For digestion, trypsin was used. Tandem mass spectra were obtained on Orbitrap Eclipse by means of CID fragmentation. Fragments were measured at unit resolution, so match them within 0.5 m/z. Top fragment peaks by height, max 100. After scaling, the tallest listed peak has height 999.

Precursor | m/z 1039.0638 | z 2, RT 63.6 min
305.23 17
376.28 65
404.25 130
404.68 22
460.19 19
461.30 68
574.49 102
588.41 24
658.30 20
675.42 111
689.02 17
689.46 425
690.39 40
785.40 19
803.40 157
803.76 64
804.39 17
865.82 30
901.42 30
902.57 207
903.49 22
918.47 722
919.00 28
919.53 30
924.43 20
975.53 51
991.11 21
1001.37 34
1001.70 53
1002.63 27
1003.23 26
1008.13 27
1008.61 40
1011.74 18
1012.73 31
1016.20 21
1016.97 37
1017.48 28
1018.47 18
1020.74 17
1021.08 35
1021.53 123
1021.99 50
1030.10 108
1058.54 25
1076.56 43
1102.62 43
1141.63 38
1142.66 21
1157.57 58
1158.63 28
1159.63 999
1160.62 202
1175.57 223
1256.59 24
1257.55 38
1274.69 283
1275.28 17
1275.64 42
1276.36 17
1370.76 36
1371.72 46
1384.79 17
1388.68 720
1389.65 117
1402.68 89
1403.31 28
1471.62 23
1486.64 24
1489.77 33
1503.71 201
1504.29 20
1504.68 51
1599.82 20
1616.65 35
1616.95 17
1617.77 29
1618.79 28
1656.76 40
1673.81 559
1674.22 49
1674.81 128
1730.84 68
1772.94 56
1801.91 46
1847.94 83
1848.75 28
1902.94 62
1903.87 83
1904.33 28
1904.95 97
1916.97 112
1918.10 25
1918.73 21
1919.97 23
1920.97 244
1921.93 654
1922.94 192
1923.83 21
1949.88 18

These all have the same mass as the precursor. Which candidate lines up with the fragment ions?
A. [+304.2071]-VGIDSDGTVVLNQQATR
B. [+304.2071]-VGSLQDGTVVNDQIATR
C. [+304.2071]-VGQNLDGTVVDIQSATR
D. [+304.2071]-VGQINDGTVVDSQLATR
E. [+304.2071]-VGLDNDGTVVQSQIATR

Answer: E
b and y ions matched: 11 for A, 11 for B, 9 for C, 13 for D and 27 for E.

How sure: 99%
Assigned peaks: 376.28 a1 | 404.25 b1 | 460.19 y4 | 461.30 b2 | 574.49 b3 | 588.41 y5 | 658.30 y6-NH3 | 675.42 y6 | 689.46 b4 | 690.39 b4 iso1 | 803.40 y7 or b5 | 901.42 b6-NH3 | 902.57 y8 | 903.49 y8 iso1 | 918.47 b6 | 975.53 b7 | 1030.10 precursor-H2O²⁺ | 1058.54 b8-H2O | 1076.56 b8 | 1102.62 y10 | 1141.63 y11-H2O | 1157.57 b9-H2O | 1159.63 y11 | 1160.62 y11 iso1 | 1175.57 b9 | 1274.69 y12 or b10 | 1370.76 y13-H2O | 1371.72 y13-NH3 | 1384.79 b11-H2O | 1388.68 y13 | 1389.65 y13 iso1 | 1402.68 b11 | 1486.64 y14-NH3 | 1489.77 b12 | 1503.71 y14 | 1617.77 b13 | 1618.79 b13 iso1 | 1656.76 y16-NH3 | 1673.81 y16 | 1730.84 b14 | 1801.91 b15 | 1902.94 b16 | 1903.87 b16 iso1